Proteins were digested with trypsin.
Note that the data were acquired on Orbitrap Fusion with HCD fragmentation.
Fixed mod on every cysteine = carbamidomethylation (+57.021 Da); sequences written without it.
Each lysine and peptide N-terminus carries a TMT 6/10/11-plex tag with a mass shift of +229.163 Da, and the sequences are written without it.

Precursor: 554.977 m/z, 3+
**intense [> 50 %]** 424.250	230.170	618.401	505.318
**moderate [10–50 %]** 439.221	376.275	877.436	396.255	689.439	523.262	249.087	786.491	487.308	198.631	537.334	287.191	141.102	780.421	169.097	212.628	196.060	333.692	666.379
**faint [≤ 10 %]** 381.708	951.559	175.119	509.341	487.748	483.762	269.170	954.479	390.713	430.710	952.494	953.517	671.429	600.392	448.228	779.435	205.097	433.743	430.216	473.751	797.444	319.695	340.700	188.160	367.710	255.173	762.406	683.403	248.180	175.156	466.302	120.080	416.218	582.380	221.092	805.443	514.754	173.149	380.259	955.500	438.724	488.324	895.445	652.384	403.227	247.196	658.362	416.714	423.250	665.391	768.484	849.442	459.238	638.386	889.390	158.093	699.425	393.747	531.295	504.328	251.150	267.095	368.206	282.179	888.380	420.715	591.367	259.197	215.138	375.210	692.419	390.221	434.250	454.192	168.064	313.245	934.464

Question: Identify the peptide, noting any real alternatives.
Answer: GHLENN(-nh3)PALEK
Assignment confidence: probable, 90%

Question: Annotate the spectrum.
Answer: 141.102 is internal-PA-CO, 169.097 is internal-PA, 212.628 is b2^2+, 230.170 is cleaved tag, 251.150 is internal-HL, 259.197 is a1, 269.170 is b3^2+, 282.179 is internal-PAL, 287.191 is b1, 333.692 is b4^2+, 376.275 is y1, 381.708 is b5-H2O^2+, 390.713 is b5^2+, 393.747 is y5^2+, 396.255 is a2, 424.250 is b2, 430.216 is b6-H2O^2+, 430.710 is b6-NH3^2+, 433.743 is y6-NH3^2+, 439.221 is b6^2+, 454.192 is internal-LENN(-nh3), 487.308 is y2-H2O, 487.748 is b7^2+, 505.318 is y2, 509.341 is a3, 514.754 is b8-NH3^2+, 523.262 is b8^2+, 537.334 is b3, 600.392 is y3-H2O, 618.401 is y3, 666.379 is b4, 671.429 is y4-H2O, 689.439 is y4, 762.406 is b5-H2O, 768.484 is y5-H2O, 780.421 is b5, 786.491 is y5, 849.442 is a6, 877.436 is b6